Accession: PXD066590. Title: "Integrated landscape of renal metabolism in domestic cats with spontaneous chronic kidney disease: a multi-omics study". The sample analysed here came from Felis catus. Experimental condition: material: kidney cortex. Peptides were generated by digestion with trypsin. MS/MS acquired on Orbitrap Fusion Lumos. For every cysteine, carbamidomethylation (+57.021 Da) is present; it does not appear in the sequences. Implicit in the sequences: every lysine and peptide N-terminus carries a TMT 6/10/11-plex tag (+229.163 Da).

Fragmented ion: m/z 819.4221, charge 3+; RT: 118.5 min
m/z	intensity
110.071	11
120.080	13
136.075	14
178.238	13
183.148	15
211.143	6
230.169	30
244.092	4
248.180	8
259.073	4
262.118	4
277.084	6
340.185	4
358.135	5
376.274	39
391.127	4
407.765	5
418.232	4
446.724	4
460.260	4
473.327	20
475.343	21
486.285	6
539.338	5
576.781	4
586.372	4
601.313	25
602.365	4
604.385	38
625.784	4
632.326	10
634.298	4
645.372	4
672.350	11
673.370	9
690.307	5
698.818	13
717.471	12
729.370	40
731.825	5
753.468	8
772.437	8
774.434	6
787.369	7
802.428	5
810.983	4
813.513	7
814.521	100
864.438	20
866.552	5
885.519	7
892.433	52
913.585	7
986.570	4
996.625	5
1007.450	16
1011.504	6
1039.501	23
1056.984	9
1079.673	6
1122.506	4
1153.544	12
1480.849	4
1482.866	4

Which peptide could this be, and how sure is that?
AANDAGYFNNEM[Oxidation]VPIEVK
Confidence in the match: almost certain, 99%

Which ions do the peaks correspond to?
120.08,immonium F
136.08,immonium Y
183.15,PI-CO internal
211.14,PI internal
230.17,whole tag
244.09,NE internal
259.07,EM[Oxidation]-H2O internal
262.12,FN internal
277.08,EM[Oxidation] internal
340.19,PIE internal
358.14,NNE internal
376.27,y1
391.13,NEM[Oxidation] internal
407.77,y5++
475.34,y2
486.29,b3
586.37,y3-H2O
601.31,b4
604.39,y3
672.35,b5
717.47,y4
729.37,b6
814.52,y5
864.44,y12++
892.43,b7
913.59,y6
996.63,y7-CH4SO
1011.50,a8
1039.50,b8
1153.54,b9

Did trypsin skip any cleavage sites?
No missed cleavages.

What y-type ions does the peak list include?
y1, y2, y3, y4, y5, y6 and y12.

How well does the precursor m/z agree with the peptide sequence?
By calculation the m/z is 819.4226, which means an error of -0.6 ppm.

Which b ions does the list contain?
b3, b4, b5, b6, b7, b8 and b9.